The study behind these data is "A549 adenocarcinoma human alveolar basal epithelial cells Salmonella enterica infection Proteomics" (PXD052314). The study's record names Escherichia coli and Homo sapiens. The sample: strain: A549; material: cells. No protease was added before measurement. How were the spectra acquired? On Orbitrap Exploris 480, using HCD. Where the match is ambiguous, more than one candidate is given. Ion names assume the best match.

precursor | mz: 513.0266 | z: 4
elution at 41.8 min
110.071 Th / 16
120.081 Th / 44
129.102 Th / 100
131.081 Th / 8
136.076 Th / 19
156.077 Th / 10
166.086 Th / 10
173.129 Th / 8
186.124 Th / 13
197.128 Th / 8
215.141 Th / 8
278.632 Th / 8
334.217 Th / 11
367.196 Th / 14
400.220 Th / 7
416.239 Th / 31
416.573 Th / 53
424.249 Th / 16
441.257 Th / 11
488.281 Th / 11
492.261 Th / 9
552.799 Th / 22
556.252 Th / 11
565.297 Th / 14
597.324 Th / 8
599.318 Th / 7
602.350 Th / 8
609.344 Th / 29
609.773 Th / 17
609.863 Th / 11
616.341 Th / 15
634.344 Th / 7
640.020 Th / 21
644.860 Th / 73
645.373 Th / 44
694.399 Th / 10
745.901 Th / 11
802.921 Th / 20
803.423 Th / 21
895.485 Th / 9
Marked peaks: 424.249 (y7++), 552.799 (y10++), 609.344 (y11++), 644.860 (y12++), 694.399 (y13++), 745.901 (y14++), 802.921 (y15++), 895.485 (y17++), 597.324 (y17+++), 640.020 (y18+++), 120.081 (F immonium), 803.423 (y15++ iso1)
Candidates:
- MKGKNCVAIAADRRFGIQA, probability 0.99
Chemical formula: C87H149N29O24S2
Mass error: +0.1 ppm
Matched intensity: 37%
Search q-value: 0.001
Protein's organism: Homo sapiens